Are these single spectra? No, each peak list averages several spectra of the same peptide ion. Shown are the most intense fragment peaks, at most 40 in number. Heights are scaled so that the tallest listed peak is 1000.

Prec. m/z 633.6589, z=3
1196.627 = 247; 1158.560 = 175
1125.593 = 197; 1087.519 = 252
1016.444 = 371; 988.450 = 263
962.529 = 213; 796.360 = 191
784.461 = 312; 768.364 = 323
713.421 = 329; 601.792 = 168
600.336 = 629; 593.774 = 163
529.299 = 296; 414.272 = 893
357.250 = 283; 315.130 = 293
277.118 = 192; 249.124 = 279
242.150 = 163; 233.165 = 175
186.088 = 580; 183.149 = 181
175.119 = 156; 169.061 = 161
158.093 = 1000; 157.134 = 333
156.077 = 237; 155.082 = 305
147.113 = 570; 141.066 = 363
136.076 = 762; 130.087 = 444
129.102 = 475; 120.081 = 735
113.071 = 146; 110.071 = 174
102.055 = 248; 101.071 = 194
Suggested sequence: NAEFLQAYGVAIADGPLK, carrying a sodium ion in place of a proton (+21.982 Da) at an undetermined site, 99%
Protein match: Thiol peroxidase (tpx, P0A862)
Residues: 111-128
Peak annotations:
* 147.113 = y1 +K
* 357.250 = y3 +PL
* 414.272 = y4 +G
* 529.299 = y5 +D
* 600.336 = y6 +A
* 713.421 = y7 +I
* 784.461 = y8 +A
* 186.088 = b2 +NA
* 796.360 = b7
* 1016.444 = b9 +YG
* 129.102 = y1-H2O
* 130.087 = y1-NH3
* 169.061 = b2-NH3
* 158.093 = a2
* 768.364 = a7
* 988.450 = a9
* 155.082 = internal GP
* 242.150 = internal LQ
* 101.071 = immonium Q
* 120.081 = immonium F
* 136.076 = immonium Y

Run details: The sample was prepared from Escherichia coli. The method of fragmentation was HCD.